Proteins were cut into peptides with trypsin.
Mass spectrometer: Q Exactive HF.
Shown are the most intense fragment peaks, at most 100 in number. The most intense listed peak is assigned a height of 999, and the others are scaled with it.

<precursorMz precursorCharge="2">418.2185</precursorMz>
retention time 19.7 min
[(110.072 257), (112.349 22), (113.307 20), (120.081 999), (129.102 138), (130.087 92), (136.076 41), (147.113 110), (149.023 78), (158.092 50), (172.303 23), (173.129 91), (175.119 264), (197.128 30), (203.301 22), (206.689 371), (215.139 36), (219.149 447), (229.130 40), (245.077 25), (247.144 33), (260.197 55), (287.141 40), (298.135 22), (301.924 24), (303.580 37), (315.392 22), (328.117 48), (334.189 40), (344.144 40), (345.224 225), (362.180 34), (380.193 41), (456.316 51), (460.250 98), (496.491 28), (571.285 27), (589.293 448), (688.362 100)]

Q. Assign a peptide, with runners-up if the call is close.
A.
- FVEDVAR: 99%

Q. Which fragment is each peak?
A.
| m/z | ion |
|---|---|
| 175.119 | y1 +R |
| 345.224 | y3 +VA |
| 460.250 | y4 +D |
| 589.293 | y5 +E |
| 688.362 | y6 +V |
| 247.144 | b2 +FV |
| 158.092 | y1-NH3 |
| 571.285 | y5-H2O |
| 229.130 | b2-H2O |
| 219.149 | a2 |
| 245.077 | internal ED |
| 344.144 | internal VED |
| 120.081 | immonium F |

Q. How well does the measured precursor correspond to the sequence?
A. The computed m/z is 418.2191; the error is therefore -1.3 ppm.

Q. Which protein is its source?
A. GTP cyclohydrolase MptA (mptA, Q8TZZ2), residues 226 to 232.